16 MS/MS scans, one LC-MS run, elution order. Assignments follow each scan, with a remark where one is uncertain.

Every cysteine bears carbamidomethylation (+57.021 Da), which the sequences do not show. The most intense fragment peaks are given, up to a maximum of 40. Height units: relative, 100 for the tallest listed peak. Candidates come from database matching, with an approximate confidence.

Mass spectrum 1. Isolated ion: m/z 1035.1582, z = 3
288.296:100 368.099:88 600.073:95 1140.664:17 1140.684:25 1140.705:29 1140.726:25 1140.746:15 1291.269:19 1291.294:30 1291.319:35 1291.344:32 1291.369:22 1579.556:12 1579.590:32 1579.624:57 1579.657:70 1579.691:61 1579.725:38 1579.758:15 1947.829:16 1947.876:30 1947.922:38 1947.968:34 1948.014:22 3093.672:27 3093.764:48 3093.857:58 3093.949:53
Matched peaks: -
Possible sequences: no confident match
Neutral mass: 3102.453 Da

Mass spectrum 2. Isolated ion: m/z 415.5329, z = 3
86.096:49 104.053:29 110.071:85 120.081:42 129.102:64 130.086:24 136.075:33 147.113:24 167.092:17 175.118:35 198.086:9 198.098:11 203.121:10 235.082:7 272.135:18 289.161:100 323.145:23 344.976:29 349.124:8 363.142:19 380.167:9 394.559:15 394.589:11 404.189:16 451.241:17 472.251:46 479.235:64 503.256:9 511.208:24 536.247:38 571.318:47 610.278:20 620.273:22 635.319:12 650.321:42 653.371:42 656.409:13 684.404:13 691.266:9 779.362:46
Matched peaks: -
Possible sequences: no confident match
Neutral mass: 1243.577 Da

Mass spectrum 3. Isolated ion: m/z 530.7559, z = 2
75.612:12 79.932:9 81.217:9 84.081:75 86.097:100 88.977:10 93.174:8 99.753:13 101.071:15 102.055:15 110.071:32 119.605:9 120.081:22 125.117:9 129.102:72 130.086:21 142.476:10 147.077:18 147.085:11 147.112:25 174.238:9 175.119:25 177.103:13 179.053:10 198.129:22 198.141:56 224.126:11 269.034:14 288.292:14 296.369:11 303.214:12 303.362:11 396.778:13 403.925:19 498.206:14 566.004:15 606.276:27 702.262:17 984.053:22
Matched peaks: -
Possible sequences: none found
Neutral mass: 1059.497 Da

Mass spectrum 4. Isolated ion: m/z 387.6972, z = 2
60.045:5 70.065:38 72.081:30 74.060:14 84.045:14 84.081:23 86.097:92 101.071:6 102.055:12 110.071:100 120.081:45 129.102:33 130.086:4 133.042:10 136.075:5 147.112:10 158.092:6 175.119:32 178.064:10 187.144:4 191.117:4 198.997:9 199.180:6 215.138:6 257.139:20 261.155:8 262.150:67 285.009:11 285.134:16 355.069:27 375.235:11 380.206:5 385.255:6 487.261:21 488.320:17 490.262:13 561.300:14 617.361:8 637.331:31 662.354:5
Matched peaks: -
Possible sequences: not identified
Neutral mass: 773.380 Da

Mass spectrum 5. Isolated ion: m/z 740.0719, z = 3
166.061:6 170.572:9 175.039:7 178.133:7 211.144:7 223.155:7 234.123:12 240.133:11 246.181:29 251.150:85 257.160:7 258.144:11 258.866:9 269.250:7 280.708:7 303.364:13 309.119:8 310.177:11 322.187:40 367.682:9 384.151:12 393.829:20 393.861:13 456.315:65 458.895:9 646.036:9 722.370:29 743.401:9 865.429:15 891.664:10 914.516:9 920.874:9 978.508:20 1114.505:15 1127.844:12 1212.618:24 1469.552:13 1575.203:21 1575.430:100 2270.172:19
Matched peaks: -
Possible sequences: unknown
Neutral mass: 2217.194 Da

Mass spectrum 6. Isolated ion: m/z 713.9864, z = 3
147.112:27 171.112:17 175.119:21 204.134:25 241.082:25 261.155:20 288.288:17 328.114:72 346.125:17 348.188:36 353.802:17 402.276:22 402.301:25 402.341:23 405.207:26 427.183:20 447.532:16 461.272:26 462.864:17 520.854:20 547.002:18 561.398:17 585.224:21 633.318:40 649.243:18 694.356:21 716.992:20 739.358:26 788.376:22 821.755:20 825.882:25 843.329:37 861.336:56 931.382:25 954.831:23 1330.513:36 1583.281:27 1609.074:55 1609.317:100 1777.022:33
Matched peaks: -
Possible sequences: unknown
Neutral mass: 2138.937 Da

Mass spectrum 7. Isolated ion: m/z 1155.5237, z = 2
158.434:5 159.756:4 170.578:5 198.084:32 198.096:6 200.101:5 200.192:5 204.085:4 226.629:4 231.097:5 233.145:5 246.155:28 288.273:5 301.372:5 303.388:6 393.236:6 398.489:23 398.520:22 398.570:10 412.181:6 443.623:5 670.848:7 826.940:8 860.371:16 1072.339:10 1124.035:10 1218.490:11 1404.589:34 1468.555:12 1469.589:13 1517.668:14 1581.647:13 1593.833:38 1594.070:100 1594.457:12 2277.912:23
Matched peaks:
246.16	y2 +AR
1581.65	y14
200.10	b2 +AQ
860.37	y8-CH4SO
1218.49	y11-CH4SO
1404.59	y13-CH4SO
1517.67	y14-CH4SO
412.18	b4-H2O
Possible sequences:
#1 AQTELSVLSVQDDGETEM[+15.9949]DAR: toss-up
Neutral mass: 2309.033 Da

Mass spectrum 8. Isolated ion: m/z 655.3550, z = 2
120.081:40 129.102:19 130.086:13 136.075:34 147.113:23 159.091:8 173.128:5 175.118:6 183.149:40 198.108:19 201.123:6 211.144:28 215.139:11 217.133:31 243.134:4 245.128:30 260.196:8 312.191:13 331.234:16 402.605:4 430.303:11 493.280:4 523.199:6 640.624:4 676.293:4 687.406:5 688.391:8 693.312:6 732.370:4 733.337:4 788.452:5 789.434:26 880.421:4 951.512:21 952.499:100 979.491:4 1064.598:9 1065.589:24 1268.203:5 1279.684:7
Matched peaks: -
Possible sequences: no reliable match
Neutral mass: 1308.695 Da

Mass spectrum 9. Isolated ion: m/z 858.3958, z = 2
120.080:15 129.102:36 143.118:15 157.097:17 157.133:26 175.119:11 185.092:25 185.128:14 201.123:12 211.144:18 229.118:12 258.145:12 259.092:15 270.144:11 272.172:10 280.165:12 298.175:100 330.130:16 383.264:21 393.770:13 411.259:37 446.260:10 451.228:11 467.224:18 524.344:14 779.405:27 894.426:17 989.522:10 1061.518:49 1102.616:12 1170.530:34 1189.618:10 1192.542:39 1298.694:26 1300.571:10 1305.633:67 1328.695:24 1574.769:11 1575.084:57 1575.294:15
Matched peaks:
175.12	y1 +R
779.41	y7
894.43	y8 +D
1170.53	y10 +FE
270.14	b3-H2O
120.08	immonium F
Possible sequences:
#1 TSVEEFEDSEALFGR: likely
Neutral mass: 1714.777 Da
Apparently also in the isolation window: SPLIIMSDANLDEAVK/2 at m/z 858.45, with b2 185.09, b3 298.18, b4 411.26, y4 446.26, b5 524.34, y10 1061.52, y12 1305.63

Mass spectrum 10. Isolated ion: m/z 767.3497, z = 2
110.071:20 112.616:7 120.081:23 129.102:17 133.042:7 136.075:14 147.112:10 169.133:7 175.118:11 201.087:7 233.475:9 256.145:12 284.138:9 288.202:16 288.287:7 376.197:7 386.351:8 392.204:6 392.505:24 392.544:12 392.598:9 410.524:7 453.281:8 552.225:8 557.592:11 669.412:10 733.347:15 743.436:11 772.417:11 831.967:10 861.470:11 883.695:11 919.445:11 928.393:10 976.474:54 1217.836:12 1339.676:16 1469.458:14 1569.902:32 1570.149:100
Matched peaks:
175.12	y1 +R
376.20	y3 +NS
733.35	y6 +EVE
919.45	y8 +SV
976.47	y9 +G
136.08	immonium Y
Possible sequences:
#1 [-17.0265]-QYPWGSVEVENSR: very likely
Cleavages seen: 5 of 12
Neutral mass: 1532.685 Da

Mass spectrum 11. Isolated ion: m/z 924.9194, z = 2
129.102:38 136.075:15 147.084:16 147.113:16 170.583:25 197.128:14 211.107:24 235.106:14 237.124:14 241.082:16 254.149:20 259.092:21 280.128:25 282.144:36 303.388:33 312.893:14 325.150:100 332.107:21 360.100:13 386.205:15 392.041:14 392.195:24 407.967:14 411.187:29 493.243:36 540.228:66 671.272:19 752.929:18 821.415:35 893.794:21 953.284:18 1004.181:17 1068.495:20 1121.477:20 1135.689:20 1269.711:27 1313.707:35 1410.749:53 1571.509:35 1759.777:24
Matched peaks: -
Possible sequences: no peptide assigned
Neutral mass: 1847.824 Da

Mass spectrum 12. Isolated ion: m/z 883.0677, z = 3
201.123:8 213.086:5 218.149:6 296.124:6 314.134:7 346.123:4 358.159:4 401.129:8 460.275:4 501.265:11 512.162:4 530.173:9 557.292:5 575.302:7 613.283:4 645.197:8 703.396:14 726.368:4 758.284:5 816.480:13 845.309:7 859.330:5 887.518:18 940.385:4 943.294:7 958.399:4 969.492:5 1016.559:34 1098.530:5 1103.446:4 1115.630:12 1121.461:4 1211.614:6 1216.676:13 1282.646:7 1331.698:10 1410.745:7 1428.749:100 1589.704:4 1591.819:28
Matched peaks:
1211.61	y11
Possible sequences:
#1 ESTSTCIMDPINSNKVTSSVNTDF: toss-up
Neutral mass: 2646.181 Da

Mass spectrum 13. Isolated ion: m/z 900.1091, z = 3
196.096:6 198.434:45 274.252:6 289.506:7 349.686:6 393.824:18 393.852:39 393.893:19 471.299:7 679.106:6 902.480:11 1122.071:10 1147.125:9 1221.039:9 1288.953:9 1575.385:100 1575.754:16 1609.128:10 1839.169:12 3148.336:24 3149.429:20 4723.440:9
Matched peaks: -
Possible sequences: no peptide assigned
Neutral mass: 2697.305 Da

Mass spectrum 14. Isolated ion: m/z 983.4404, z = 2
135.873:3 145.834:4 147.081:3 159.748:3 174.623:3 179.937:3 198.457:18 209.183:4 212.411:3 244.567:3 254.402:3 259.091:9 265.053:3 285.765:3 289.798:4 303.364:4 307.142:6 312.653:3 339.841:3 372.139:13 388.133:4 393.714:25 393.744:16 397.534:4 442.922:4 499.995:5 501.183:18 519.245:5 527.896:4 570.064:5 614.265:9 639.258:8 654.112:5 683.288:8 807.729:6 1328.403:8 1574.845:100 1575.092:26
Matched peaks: -
Possible sequences: none found
Neutral mass: 1964.866 Da

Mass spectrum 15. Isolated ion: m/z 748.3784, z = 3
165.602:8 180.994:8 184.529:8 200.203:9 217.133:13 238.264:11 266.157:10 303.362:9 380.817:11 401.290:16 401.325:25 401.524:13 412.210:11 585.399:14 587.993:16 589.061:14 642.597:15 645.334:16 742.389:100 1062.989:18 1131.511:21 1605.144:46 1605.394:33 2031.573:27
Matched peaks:
645.33	y5
742.39	y6 +P
1131.51	y9 +EEM
Possible sequences:
#1 IATDDVLATVLEEMPPFPER: toss-up
Neutral mass: 2242.113 Da

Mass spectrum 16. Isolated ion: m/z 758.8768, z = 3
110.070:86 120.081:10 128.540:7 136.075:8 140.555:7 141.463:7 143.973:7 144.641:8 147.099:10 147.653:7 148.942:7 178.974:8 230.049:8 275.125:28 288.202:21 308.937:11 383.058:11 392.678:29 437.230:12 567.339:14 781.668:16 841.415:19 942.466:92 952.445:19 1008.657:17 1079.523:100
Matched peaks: -
Possible sequences: no reliable match
Neutral mass: 2273.609 Da

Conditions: Derived from Schistosoma mansoni. Dissected worm fragments were sonicated, denatured with RapiGest, reduced, alkylated and trypsin-digested; 700 ng of peptides per run were separated over a 90 min gradient on a Q Exactive HF in positive mode with Top16 DDA. Experimental condition: material: esophageal fragment of adult worm; time: adult, 45 days after mouse infection. The digestion used trypsin. The peptides were measured on Q Exactive HF.